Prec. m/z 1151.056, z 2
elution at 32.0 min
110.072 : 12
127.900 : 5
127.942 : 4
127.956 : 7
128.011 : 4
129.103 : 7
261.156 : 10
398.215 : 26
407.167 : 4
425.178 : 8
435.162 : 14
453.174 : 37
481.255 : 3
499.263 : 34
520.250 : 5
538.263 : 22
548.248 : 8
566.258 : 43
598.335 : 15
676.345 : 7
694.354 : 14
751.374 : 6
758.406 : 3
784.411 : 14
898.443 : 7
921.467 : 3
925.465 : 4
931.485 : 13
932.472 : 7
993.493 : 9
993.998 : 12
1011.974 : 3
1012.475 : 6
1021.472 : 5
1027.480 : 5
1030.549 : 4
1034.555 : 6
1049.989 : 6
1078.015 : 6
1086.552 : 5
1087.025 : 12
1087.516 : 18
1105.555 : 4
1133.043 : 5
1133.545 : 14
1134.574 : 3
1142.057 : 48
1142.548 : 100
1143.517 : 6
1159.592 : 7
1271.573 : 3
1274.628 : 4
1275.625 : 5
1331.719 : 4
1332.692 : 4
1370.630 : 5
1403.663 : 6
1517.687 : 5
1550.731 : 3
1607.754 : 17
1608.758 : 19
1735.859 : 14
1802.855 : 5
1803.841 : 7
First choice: EGEHIKGFEDEVFWVTHGGK (very high)
Calculated mass: 2300.0862 Da; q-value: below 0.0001; Source protein: Proline--tRNA ligase (proS, Q6LZD3); Protein positions: 70-89
Interpreted peaks: imm(H) 110.072; y1-H2O 129.103; y3 261.156; y4 398.215; a4 425.178; b4-H2O 435.162; b4 453.174; y5-H2O 481.255; y5 499.263; a5 538.263; b5-H2O 548.248; b5 566.258; y6 598.335; b6-H2O 676.345; b6 694.354; b7 751.374; y7 784.411; b8 898.443; y8 931.485; y17++ 993.493; y17++ iso1 993.998; b17-H2O++ 1011.974; b17-NH3++ 1012.475; b9 1027.480; y9 1030.549; precursor-H2O++ 1142.057; precursor-NH3++ 1142.548; y10 1159.592; b11 1271.573; y11 1274.628; y11 iso1 1275.625; b12 1370.630; y12 1403.663; b13 1517.687; y13 1550.731; y14 1607.754; y14 iso1 1608.758; y15 1735.859; b15 1802.855

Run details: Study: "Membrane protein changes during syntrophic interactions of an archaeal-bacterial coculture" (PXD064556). The study's record names Nitratidesulfovibrio vulgaris str. Hildenborough and Methanococcus maripaludis S2. The sample: treatment: monoculture; material: whole cells; medium: CCMA medium, anaerobic, 37 °C; time: stationary phase. The enzyme used for digestion was trypsin. Recorded with HCD fragmentation (instrument: Orbitrap Exploris 480).